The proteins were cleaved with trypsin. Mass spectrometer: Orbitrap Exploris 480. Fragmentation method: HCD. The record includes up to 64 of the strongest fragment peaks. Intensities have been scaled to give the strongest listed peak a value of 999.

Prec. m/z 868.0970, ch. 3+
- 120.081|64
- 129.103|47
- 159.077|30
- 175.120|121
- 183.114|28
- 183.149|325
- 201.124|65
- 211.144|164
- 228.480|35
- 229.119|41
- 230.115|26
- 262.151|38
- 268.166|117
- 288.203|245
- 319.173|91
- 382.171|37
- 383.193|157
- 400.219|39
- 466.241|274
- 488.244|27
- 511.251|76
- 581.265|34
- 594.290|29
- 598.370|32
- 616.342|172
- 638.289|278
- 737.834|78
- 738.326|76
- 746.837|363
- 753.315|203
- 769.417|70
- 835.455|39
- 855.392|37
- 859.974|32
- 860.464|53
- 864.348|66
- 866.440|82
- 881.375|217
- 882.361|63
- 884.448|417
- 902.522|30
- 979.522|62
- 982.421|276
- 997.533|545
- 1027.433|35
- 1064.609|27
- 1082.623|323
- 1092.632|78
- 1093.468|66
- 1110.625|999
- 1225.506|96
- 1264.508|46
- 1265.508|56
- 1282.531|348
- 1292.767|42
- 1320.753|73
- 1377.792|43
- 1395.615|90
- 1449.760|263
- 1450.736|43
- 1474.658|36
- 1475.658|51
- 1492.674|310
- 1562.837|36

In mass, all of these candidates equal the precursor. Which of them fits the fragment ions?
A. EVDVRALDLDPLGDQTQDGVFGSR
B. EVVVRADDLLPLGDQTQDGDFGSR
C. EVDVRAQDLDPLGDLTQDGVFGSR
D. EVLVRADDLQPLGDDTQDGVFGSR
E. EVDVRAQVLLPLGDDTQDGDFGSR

B (EVVVRADDLLPLGDQTQDGDFGSR). Looking at matched b and y ions, we get 5 for A, 20 for B, 5 for C, 5 for D and 10 for E.

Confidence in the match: almost certain, 99%
Assignments: 120.081 -> immonium F | 175.120 -> y1 | 183.149 -> LP-CO internal | 201.124 -> a2 | 211.144 -> LP internal | 229.119 -> b2 | 230.115 -> QT internal | 262.151 -> y2 | 268.166 -> PLG internal | 319.173 -> y3 | 383.193 -> PLGD internal | 466.241 -> y4 | 511.251 -> PLGDQ internal | 581.265 -> y5 | 638.289 -> y6 | 737.834 -> y14-H2O²⁺ | 738.326 -> y14-NH3²⁺ | 746.837 -> y14²⁺ | 753.315 -> y7 | 769.417 -> b7 | 864.348 -> y8-NH3 | 866.440 -> b8-H2O | 881.375 -> y8 | 884.448 -> b8 | 979.522 -> b9-H2O | 982.421 -> y9 | 997.533 -> b9 | 1082.623 -> a10 | 1110.625 -> b10 | 1225.506 -> y11 | 1265.508 -> y12-NH3 | 1282.531 -> y12 | 1292.767 -> a12 | 1320.753 -> b12 | 1395.615 -> y13 | 1474.658 -> y14-H2O | 1475.658 -> y14-H2O 13C | 1492.674 -> y14